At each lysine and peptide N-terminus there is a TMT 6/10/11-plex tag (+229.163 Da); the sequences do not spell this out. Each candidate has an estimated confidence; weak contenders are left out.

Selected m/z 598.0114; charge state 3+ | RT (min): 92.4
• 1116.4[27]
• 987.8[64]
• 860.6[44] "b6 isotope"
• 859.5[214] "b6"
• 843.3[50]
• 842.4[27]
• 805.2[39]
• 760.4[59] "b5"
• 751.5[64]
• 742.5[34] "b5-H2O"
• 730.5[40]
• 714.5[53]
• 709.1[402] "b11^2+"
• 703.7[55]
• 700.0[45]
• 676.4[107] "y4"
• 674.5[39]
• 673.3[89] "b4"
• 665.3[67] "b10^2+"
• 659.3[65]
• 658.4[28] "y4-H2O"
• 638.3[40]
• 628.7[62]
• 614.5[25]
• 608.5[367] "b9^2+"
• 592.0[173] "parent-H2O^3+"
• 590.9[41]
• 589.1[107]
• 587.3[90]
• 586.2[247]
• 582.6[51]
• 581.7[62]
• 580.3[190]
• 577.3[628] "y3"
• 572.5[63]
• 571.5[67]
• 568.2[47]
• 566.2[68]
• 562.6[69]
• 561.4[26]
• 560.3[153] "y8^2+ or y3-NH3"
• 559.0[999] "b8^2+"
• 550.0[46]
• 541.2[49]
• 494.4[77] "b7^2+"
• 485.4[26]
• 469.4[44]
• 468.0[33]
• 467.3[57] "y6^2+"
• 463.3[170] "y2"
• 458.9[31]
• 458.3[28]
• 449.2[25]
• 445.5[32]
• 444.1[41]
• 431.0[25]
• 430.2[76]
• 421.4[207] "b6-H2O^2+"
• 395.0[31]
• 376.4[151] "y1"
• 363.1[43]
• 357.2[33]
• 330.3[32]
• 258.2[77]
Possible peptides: {"TIQTSVQEVNSK": 0.99}
Molecular formula: C71[13C]8H136N18[15N]2O26
Monoisotopic mass: 1791.0144 Da
Cleavages seen: 8 of 11
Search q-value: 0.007
Protein match: Basigin (Bsg, P18572)
Protein positions: 141-152
Termini: one end was not made by the enzyme

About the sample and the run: The sample analysed here came from Mus musculus. The study asks what enzyme drives futile creatine cycling in thermogenic fat cells. A purified mitochondrial fraction with phosphocreatine hydrolase activity was analysed by quantitative proteomics, identifying TNAP, and adipose tissue from mice with adipocyte TNAP depletion was compared with controls. Samples were TMTpro-multiplexed, so each run holds several conditions. Enzyme: trypsin. Instrument = Orbitrap Fusion Lumos; fragmentation = CID. Fragments were measured at unit resolution, so match them within 0.5 m/z.